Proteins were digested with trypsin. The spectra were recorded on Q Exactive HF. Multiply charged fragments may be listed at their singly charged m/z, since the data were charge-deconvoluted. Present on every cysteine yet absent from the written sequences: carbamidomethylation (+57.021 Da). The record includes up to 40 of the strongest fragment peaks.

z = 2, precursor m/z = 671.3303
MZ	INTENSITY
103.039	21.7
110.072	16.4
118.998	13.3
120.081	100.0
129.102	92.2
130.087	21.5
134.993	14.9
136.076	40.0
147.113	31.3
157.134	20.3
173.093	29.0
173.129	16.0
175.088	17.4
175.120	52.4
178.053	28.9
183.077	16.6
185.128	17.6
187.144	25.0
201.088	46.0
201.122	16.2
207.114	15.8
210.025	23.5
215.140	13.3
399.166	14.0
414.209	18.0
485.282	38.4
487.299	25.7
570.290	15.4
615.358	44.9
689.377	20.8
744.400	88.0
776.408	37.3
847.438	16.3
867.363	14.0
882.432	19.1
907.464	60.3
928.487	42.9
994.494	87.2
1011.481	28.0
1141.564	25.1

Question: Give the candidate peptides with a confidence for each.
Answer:
#1 EAFSYEQAQLR (90%)

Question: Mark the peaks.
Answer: 120.081 (Imm-F) | 136.076 (Imm-Y) | 173.093 (a2) | 175.120 (y1) | 183.077 (b2-H2O) | 201.088 (b2) | 487.299 (y4) | 615.358 (y5) | 744.400 (y6) | 907.464 (y7) | 994.494 (y8) | 1141.564 (y9)

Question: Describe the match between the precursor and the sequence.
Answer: Compared with the calculated m/z (671.3253), the error amounts to +7.4 ppm.

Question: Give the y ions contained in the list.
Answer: y1, y4, y5, y6, y7, y8 and y9.